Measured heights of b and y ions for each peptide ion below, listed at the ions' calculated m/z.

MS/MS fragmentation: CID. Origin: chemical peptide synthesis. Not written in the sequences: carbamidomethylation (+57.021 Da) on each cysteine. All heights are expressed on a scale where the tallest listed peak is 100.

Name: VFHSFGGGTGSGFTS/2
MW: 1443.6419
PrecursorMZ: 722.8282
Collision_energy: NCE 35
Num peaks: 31
207.098 1 y2
247.144 2 b2
354.166 2 y3
366.677 1 b7^2
384.203 4 b3
411.187 1 y4
471.235 3 b4
498.219 2 y5
517.738 2 b11^2
546.249 2 b12^2
555.241 6 y6
599.760 2 y13^2
618.303 12 b5
619.783 12 b13^2
656.289 24 y7
670.307 100 b14^2
673.294 3 y14^2
675.325 5 b6
713.310 28 y8
732.346 3 b7
770.332 4 y9
789.368 5 b8
827.353 7 y10
890.416 12 b9
947.437 7 b10
974.421 6 y11
1034.469 17 b11
1061.453 3 y12
1091.490 8 b12
1198.512 1 y13
1238.559 28 b13

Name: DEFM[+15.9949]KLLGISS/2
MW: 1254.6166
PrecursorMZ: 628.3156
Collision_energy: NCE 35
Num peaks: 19
193.082 20 y2
245.077 3 b2
306.166 2 y3
363.187 15 y4
392.145 2 b3
476.271 22 y5
506.281 30 y9^2
532.278 83 b9^2
539.181 7 b4
575.794 50 b10^2
589.356 3 y6
667.276 5 b5
717.451 8 y7
780.360 14 b6
864.486 7 y8
893.444 66 b7
950.465 23 b8
1011.554 6 y9
1063.549 100 b9

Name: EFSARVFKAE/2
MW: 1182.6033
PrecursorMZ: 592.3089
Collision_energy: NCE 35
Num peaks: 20
219.098 10 y2
277.118 3 b2
345.682 3 b6^2
347.193 9 y3
364.150 2 b3
375.219 2 y6^2
410.737 2 y7^2
419.216 1 b7^2
454.253 10 y8^2
483.264 6 b8^2
494.261 7 y4
518.782 100 b9^2
527.788 27 y9^2
690.357 12 b6
749.430 4 y6
820.468 18 y7
837.425 26 b7
907.500 19 y8
965.520 27 b8
1036.557 7 b9

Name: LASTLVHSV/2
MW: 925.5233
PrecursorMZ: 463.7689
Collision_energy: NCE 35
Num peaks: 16
185.128 35 b2
205.118 4 y2
272.160 6 b3
342.177 16 y3
371.708 8 y7^2
373.208 4 b4
405.229 5 b8^2
441.246 56 y4
486.292 24 b5
554.330 15 y5
585.361 10 b6
655.377 13 y6
722.420 6 b7
742.409 100 y7
809.452 2 b8
813.446 7 y8

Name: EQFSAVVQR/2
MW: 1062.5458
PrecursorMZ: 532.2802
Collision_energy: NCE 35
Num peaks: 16
175.119 10 y1
258.108 6 b2
303.178 40 y2
402.246 100 y3
403.730 24 y7^2
405.177 4 b3
467.759 2 y8^2
492.209 2 b4
501.314 64 y4
563.246 2 b5
572.352 25 y5
659.383 28 y6
662.314 3 b6
761.383 2 b7
806.452 25 y7
889.441 3 b8